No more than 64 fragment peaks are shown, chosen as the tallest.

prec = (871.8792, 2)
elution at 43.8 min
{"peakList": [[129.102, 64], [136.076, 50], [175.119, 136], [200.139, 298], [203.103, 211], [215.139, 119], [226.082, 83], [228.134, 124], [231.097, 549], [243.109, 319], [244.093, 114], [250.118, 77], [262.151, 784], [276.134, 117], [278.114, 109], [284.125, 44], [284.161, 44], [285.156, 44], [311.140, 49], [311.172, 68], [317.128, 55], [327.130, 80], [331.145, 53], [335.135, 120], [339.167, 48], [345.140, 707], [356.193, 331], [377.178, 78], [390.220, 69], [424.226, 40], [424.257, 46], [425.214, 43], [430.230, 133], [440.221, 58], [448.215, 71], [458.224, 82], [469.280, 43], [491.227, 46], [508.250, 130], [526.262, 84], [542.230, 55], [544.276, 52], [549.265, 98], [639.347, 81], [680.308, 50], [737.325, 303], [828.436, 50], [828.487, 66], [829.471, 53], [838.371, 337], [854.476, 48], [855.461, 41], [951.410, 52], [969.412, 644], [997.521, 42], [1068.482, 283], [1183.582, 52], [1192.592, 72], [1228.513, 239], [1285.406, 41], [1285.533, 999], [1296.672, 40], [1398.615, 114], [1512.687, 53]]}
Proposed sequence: TENIGC(cam)VMTGMTADSR
Match probability: 0.99
Formula: C67H115N21O27S3; Error: +0.3 ppm; Share of listed intensity explained: 70%; Bond coverage: 14 of 15; From protein: Proteasome subunit alpha type-6 (PSMA6, P60900); Location: 73-88; Residues the ladder does not order: T1-E2
Peak annotations: 175.119: y1+, 200.139: int NI-CO, 203.103: a2+, 226.082: int EN-H2O, 228.134: int NI, 231.097: b2+, 244.093: int EN, 262.151: y2+, 285.156: int NIG, 317.128: int GC(cam)V, 327.130: b3-H2O+, 331.145: int IGC(cam), 345.140: b3+, 377.178: y3+, 430.230: a4+, 448.215: y4+, 458.224: b4+, 549.265: y5+, 680.308: y6+, 737.325: y7+, 838.371: y8+, 951.410: y9-H2O+, 969.412: y9+, 1068.482: y10+, 1228.513: y11+, 1285.533: y12+, 1398.615: y13+

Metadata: Source organism: Homo sapiens. Sample conditions: clinical group: histologically normal; time: adult; material: monocytes; extract: basic reversed-phase peptide fractionation; method: basic reversed-phase fractionation, LTQ Orbitrap Elite; fraction: 06. Fragmentation method: HCD.